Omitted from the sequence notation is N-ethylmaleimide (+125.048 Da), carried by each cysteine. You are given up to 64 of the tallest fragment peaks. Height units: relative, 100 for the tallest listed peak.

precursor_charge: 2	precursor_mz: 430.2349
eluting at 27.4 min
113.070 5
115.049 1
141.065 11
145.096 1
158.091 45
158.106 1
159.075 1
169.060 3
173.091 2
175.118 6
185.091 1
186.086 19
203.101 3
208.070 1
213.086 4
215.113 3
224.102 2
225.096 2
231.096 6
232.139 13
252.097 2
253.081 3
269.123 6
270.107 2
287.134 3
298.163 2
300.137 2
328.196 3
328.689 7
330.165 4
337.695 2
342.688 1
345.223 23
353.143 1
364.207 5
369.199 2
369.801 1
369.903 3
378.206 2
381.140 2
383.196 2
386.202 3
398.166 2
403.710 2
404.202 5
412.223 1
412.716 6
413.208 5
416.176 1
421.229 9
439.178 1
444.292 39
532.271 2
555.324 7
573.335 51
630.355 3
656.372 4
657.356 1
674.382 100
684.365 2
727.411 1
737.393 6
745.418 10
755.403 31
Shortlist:
* NATEVLGR	almost certain
Molecular formula: C35H62N12O13
Precursor mass error: -0.8 ppm
Cleavages seen: 7 of 7
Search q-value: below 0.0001
Termini: one end was not made by the enzyme
Explained peaks: 175.118 [y1 +R], 232.139 [y2 +G], 345.223 [y3 +L], 444.292 [y4 +V], 573.335 [y5 +E], 674.382 [y6 +T], 337.695 [y6^2], 745.418 [y7 +A], 186.086 [b2 +NA], 287.134 [b3 +T], 416.176 [b4 +E], 215.113 [y2-NH3], 328.196 [y3-NH3], 555.324 [y5-H2O], 656.372 [y6-H2O], 657.356 [y6-NH3], 328.689 [y6-H2O^2], 727.411 [y7-H2O], 364.207 [y7-H2O^2], 169.060 [b2-NH3], 269.123 [b3-H2O], 270.107 [b3-NH3], 398.166 [b4-H2O], 158.091 [a2], 421.229 [p-H2O^2], 145.096 [int(AT-CO)], 173.091 [int(AT)], 203.101 [int(TE-CO)], 213.086 [int(TE-H2O)], 231.096 [int(TE)], 330.165 [int(TEV)]

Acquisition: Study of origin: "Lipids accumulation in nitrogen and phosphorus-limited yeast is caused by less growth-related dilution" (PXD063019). Species in the dataset: Yarrowia lipolytica and Rhodotorula toruloides. Recorded for this sample: strain: IFO0880; material: cells; method: label-free data-dependent acquisition, Orbitrap Fusion Lumos. Protease: trypsin. The fragments were produced by HCD.